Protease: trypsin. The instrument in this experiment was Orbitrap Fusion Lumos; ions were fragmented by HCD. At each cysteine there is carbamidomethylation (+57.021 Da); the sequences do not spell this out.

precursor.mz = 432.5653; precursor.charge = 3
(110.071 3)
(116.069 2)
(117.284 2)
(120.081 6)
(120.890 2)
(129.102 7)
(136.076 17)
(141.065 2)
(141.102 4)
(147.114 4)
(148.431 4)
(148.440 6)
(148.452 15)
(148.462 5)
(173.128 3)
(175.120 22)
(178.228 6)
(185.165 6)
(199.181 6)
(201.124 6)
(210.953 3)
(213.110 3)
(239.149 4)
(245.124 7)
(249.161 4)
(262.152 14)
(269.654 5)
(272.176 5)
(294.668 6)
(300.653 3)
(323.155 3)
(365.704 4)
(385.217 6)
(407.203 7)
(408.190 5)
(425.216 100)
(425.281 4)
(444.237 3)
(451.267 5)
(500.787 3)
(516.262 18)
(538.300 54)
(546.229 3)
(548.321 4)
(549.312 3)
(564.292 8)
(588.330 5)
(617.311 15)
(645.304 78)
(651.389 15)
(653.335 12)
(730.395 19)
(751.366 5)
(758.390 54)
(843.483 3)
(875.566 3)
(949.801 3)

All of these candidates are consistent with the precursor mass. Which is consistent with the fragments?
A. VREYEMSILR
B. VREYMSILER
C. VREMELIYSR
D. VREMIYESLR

(C)

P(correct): 0.99
Fragment annotation: 425.216 [y3], 645.304 [b5], 538.300 [y4], 758.390 [b6], 175.120 [y1], 730.395 [a6], 516.262 [b4], 136.076 [immonium Y], 651.389 [y5], 617.311 [a5], 262.152 [y2], 245.124 [y2-NH3], 407.203 [y3-H2O], 385.217 [b3], 120.081 [b2-NH3^2], 408.190 [y3-NH3], 269.654 [y4^2], 239.149 [b2-NH3], 323.155 [b5^2], 213.110 [y3^2]